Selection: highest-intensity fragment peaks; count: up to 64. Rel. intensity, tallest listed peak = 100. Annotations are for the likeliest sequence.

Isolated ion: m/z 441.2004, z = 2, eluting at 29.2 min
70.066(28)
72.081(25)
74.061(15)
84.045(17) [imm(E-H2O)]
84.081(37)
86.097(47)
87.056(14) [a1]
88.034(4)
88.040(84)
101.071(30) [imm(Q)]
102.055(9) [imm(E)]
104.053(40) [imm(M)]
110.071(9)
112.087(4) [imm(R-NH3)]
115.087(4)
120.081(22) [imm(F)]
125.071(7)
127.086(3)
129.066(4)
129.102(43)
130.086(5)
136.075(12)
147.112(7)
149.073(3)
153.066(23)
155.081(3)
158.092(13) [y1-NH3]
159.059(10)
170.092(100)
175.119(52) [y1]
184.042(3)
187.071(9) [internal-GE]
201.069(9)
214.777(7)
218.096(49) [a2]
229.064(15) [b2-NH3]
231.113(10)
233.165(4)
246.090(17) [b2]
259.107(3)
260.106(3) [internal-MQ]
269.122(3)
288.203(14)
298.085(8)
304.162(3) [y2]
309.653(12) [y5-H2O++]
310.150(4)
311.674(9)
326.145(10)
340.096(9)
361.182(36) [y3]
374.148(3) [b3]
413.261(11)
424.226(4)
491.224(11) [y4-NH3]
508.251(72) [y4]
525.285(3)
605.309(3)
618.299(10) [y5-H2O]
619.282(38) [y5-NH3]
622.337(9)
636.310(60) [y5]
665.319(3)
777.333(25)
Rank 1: NMQFGER
Assignment confidence: confident, 99%
Molecular formula: C36H56N12O12S; Monoisotopic mass: 880.3861 Da; Precursor mass error: +0.1 ppm; Matched intensity: 46%; Protein: Secretory carrier-associated membrane protein (DPMN_110234, A0A9D4KBR6); Taxon: Dreissena polymorpha

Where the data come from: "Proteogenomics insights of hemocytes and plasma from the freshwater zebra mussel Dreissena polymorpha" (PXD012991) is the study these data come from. Sample origin: Dreissena polymorpha. The protein sample was treated with trypsin for digestion. Mass spectrometer: Q Exactive.